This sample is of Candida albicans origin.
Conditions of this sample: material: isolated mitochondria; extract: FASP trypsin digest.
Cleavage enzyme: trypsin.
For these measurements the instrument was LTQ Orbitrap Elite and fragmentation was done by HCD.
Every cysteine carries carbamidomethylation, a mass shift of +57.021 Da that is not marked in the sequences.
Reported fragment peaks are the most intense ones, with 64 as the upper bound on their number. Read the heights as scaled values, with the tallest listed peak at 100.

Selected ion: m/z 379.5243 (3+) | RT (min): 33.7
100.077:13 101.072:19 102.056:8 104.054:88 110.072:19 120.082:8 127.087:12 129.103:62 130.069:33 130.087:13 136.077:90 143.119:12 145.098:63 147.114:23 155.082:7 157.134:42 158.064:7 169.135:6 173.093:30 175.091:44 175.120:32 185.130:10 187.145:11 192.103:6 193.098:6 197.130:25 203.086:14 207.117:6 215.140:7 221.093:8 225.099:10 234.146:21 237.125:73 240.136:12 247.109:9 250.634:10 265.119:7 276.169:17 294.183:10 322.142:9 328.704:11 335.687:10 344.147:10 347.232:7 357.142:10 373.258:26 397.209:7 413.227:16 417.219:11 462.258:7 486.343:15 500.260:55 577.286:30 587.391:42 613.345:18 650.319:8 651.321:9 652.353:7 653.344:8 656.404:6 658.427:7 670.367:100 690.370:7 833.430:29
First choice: MATYGLSHTR, 0.80 / MATYGISHTR, 0.20
Leucine and isoleucine cannot be told apart here.
Peak identities (best match): 104.054: M immonium; 110.072: H immonium; 136.077: Y immonium; 145.098: AT-CO internal; 155.082: AT-H2O internal; 173.093: AT internal; 175.091: a2; 175.120: y1; 193.098: YG-CO internal; 203.086: b2; 207.117: y3 2+; 221.093: YG internal; 225.099: SH internal; 237.125: TY-CO internal; 247.109: TY-H2O internal; 250.634: y4 2+; 265.119: TY internal; 276.169: y2; 322.142: TYG internal; 335.687: y6 2+; 413.227: y3; 417.219: y7 2+; 500.260: y4; 613.345: y5; 652.353: y6-H2O; 653.344: y6-NH3; 670.367: y6; 833.430: y7